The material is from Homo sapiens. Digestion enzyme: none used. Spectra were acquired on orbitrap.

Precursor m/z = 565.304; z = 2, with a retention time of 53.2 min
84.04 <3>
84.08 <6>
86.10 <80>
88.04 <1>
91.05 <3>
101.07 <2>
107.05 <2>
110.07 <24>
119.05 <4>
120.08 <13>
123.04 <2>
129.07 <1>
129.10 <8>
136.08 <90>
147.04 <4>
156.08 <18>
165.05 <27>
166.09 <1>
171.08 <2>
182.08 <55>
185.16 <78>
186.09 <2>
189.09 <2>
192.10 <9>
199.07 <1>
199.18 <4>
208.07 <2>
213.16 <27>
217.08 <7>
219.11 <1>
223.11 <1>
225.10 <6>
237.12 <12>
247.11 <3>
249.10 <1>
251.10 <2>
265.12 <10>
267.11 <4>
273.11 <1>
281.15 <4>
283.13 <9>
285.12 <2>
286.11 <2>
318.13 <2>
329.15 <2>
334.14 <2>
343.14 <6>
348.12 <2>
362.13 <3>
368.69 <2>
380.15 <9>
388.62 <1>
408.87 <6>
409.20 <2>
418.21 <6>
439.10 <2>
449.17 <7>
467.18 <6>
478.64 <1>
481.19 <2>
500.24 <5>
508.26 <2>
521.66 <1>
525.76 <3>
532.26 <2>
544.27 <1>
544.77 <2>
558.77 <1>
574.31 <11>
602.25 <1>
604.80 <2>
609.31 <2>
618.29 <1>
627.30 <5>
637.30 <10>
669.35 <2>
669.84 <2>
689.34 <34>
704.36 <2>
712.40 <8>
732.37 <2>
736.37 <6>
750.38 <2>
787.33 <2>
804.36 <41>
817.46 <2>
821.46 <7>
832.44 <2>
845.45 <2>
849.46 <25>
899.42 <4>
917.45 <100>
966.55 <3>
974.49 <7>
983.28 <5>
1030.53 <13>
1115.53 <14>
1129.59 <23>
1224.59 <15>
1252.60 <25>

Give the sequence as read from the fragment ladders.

Charge 2+ and m/z 565.304 put the neutral mass of the precursor at 1128.593 Da.

In the y series, reading runs from the C-terminus and begins at water plus a proton (19.018):
y1 182.08: +163.06 = Y
y2 281.15: +99.07 = V
y3 418.21: +137.06 = H
y4 574.31: +156.10 = R
y5 689.34: +115.03 = D
y6 804.36: +115.02 = D
y7 917.45: +113.09 = L/I
y8 1030.53: +113.08 = L/I
How far from the last y ion to MH+? 99.07 = V

b ladder from the N-terminus, baseline proton = 1.007:
b2 213.16: +212.15 = possibly L/I + V
b? 712.40: +499.24 = an open gap
b? 849.46: +137.06 = H
(MH+ - H2O) less the final b ion: 262.13 = possibly V + Y

The peptide VIIDDRHVY is the match, with a theoretical mass of 1128.593 Da. The masses do not tell L from I, so that choice is not read from the ladders.

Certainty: confident, 99%
Peak assignments:
  86.10 immonium L/I
  88.04 immonium D
  110.07 immonium H
  136.08 immonium Y
  182.08 y1
  185.16 a2
  213.16 b2
  281.15 y2
  418.21 y3
  500.24 int(IDDR)
  508.26 int(DRHV)
  574.31 y4
  689.34 y5
  712.40 b6
  787.33 y6-NH3
  804.36 y6
  821.46 a7
  832.44 b7-NH3
  849.46 b7
  917.45 y7
  1030.53 y8